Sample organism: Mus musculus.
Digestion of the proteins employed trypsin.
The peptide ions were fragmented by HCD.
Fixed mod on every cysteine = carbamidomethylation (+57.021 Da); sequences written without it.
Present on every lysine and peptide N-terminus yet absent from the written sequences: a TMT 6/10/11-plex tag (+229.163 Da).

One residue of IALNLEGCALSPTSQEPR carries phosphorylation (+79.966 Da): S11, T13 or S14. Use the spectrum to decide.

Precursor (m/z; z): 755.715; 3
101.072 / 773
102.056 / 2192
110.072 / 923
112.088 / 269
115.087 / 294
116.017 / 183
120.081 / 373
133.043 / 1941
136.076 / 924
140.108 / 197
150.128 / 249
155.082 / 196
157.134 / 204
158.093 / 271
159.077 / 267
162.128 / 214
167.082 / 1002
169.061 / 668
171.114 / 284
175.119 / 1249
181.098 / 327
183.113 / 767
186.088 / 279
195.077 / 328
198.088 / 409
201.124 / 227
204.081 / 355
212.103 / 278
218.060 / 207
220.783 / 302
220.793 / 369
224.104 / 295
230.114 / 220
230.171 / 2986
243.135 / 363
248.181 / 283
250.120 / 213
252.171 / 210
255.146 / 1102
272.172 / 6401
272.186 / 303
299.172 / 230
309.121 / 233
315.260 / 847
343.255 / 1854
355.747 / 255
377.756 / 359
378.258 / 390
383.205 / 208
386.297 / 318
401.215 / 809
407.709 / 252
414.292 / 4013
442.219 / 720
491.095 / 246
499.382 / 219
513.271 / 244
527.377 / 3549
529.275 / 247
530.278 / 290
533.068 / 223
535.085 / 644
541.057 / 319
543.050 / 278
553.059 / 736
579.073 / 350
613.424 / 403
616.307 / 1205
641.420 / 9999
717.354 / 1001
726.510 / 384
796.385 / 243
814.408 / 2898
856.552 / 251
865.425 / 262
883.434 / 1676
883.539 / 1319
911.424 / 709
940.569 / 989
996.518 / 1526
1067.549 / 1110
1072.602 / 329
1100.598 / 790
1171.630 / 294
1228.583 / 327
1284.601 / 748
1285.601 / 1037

S11 is the site: IALNLEGCALS(ph)PTSQEPR. There is a fit between y7(2+) at 407.709, y6 at 717.354 and y7 at 814.408 and S11, and none between y7(2+) at 407.709, y6 at 717.354 and y7 at 814.408 and T13. y5 at 616.307, y6 at 717.354 and y7 at 814.408 can be explained by S11 but not by S14.

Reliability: near certain
What each peak is: [(101.072, "imm Q"), (102.056, "imm E"), (112.088, "imm R-17"), (133.043, "imm C(cam)"), (158.093, "y1-17"), (175.119, "y1"), (218.060, "internal-GC"), (230.171, "tag ion"), (243.135, "internal-LE"), (255.146, "y2-17"), (272.172, "y2"), (299.172, "internal-ALN"), (315.260, "a1"), (343.255, "b1"), (383.205, "y3-18"), (386.297, "a2"), (401.215, "y3"), (407.709, "y7(2+)"), (414.292, "b2"), (442.219, "y8-98(2+)"), (499.382, "a3"), (527.377, "b3"), (529.275, "y4"), (613.424, "a4"), (616.307, "y5"), (641.420, "b4"), (717.354, "y6"), (814.408, "y7"), (883.434, "y8-98"), (883.539, "b6"), (940.569, "b7"), (996.518, "y9-98"), (1067.549, "y10-98"), (1072.602, "a8"), (1100.598, "b8"), (1171.630, "b9"), (1284.601, "y12-98"), (1285.601, "y12-98 isotope")]